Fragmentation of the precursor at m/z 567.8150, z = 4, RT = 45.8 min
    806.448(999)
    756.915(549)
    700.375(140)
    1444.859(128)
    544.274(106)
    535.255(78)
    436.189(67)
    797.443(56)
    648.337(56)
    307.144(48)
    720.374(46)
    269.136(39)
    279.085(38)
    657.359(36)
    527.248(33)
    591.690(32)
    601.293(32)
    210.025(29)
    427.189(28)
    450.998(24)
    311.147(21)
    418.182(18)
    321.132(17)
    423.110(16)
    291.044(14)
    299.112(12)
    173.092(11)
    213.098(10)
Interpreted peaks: 307.144 [y2 +C[Carbamidomethyl]K] | 436.189 [y3 +E] | 535.255 [y4 +V] | 648.337 [y5 +L] | 700.375 [y13 2+] | 756.915 [y14 2+ +L] | 806.448 [y15 2+ +V] | 173.092 [b2 +TA] | 544.274 [b6] | 657.359 [b7 +I] | 418.182 [y3-H2O] | 797.443 [y15-H2O 2+] | 427.189 [b5-H2O] | 527.248 [b6-NH3]
Proposed sequence: TAASNVIVLSRPPAATALVEC[Carbamidomethyl]K (very likely, 90%)
Formula: C98H170N28O31S | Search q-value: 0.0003 | Protein's organism: Clavibacter nebraskensis | Neutral mass: 2267.231 Da

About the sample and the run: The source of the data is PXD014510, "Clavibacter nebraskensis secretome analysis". Organism(s): Clavibacter nebraskensis NCPPB 2581. Secretomes of a highly aggressive and a weakly aggressive Clavibacter nebraskensis strain were compared after growth in host (corn) and non-host (tomato) xylem sap. The design crosses two strains with two xylem sap media, with biological replicates, analysed by bottom-up proteomics. Recorded for this sample: material: bacterial secretome; strain: DOAB232 (weakly aggressive); medium: tomato xylem sap (non-host). The peptides come from proteins digested with trypsin. Acquired on Q Exactive.